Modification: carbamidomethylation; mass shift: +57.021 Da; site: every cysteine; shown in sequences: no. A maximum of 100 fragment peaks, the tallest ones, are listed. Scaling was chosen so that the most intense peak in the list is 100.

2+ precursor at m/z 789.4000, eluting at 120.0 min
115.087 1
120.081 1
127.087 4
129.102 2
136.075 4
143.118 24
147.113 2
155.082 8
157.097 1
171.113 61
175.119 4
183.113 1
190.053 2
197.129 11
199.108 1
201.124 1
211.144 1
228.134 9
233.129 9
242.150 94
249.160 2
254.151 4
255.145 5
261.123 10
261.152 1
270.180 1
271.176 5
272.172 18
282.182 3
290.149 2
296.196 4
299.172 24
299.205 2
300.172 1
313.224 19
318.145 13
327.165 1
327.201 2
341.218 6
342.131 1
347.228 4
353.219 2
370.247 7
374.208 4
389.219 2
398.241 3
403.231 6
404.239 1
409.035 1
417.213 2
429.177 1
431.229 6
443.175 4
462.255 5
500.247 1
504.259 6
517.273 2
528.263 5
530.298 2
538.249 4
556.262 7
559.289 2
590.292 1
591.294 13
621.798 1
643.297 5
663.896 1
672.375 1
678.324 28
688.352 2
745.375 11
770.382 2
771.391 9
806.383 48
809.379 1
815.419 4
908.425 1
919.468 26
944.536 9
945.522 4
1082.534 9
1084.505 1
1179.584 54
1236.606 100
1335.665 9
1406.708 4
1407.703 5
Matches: {"VAAVGPYIQSSTMPR isolated at M+1": 0.90}
Elemental formula: C69H113N19O21S; Monoisotopic mass: 1575.8079 Da; Matched intensity: 81%; Bonds covered: 12 of 14; Source protein: Apoptosis-stimulating of p53 protein 2 (TP53BP2, Q13625); Protein positions: 344-358; Residues whose order the peaks leave open: V1-A2, T12-M13
Annotated peaks: GP-CO internal = 127.087 | VG-CO internal = 129.102 | imm Y = 136.075 | a2 = 143.118 | GP internal = 155.082 | VG internal = 157.097 | b2 = 171.113 | y1 = 175.119 | AVG internal = 228.134 | PY-CO internal = 233.129 | b3 = 242.150 | VGP internal = 254.151 | y2-NH3 = 255.145 | PY internal = 261.123 | y2 = 272.172 | AAVG internal = 299.172 | a4 = 313.224 | GPY internal = 318.145 | b4 = 341.218 | a5 = 370.247 | PYI internal = 374.208 | b5 = 398.241 | VGPY internal = 417.213 | GPYI internal = 431.229 | y4 = 504.259 | y10^2 = 590.292 | y5 = 591.294 | y6 = 678.324 | y7 = 806.383 | y8 = 919.468 | y9 = 1082.534 | y10 = 1179.584 | y11 = 1236.606 | y12 = 1335.665 | y13 = 1406.708 | y13 M+1 = 1407.703

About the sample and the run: Origin (species): Homo sapiens. Sample details: strain: HEK293T; material: cells; method: Q Exactive, data-dependent MS/MS. Enzyme used for proteolysis: trypsin. Dissociation method: HCD.